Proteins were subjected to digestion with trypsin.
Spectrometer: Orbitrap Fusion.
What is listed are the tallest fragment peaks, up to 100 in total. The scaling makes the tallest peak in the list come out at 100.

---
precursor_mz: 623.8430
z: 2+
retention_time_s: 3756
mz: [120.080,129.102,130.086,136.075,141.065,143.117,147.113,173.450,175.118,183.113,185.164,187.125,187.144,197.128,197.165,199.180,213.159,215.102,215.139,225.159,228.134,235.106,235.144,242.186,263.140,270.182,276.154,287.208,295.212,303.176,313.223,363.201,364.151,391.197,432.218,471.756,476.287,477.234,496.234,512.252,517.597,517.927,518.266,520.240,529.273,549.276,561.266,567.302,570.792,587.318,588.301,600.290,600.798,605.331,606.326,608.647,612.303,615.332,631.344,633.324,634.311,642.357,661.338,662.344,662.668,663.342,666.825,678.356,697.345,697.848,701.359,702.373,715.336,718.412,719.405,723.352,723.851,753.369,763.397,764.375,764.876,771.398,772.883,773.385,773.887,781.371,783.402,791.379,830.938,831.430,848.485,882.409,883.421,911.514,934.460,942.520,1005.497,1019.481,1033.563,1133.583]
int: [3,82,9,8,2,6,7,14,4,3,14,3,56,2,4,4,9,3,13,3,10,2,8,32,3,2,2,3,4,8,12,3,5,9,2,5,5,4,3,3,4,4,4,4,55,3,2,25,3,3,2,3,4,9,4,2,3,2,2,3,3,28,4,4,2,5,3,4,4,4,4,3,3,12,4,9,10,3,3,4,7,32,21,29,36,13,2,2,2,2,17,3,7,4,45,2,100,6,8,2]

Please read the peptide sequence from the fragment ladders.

Precursor m/z = 623.8430, charge = 2+, neutral mass = 1245.671 Da.

The y series is read from the C-terminus and starts from water plus a proton (19.018):
y1 175.118: +156.100 = R
y ion 303.176: +128.058 = a gap that may be Q, or A + G (this step gives no order)
y ion 432.218: +129.042 = E
y ion 529.273: +97.055 = P
y ion 642.357: +113.084 = L/I
y ion 771.398: +129.041 = E
y ion 934.460: +163.062 = Y
y ion 1005.497: +71.037 = A
y ion 1133.583: +128.086 = K
Spacing between the final y ion and MH+: 113.10 = L/I

b ladder, read from the N-terminal end, beginning with a proton (1.007):
b2 242.186: +241.179 = a gap that may be K + L/I (this step gives no order)
b3 313.223: +71.037 = A
b4 476.287: +163.064 = Y
b5 605.331: +129.044 = E
b6 718.412: +113.081 = L/I

Sequence with mass gaps: LKAYELPE(128.058 Da)R. L is written for L/I.

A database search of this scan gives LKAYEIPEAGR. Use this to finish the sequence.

AG accounts for the 128.058 gap (calc. 128.059).
Peptide mass: 1245.672 Da (calculated).

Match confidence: high
Peaks accounted for: 1005.50 -> y9, 529.27 -> y5, 934.46 -> y8, 242.19 -> b2, 771.40 -> y7, 642.36 -> y6, 567.30 -> y10++, 313.22 -> b3, 718.41 -> b6, 605.33 -> b5, 136.08 -> imm. Y, 303.18 -> y3, 476.29 -> b4, 364.15 -> internal AYE, 295.21 -> b3-H2O, 175.12 -> y1, 477.23 -> internal AYEI, 225.16 -> b2-NH3, 512.25 -> y5-NH3, 587.32 -> b5-H2O, 363.20 -> internal KAY, 1133.58 -> y10, 235.11 -> internal AY, 615.33 -> precursor-NH3++, 588.30 -> b5-NH3, 432.22 -> y4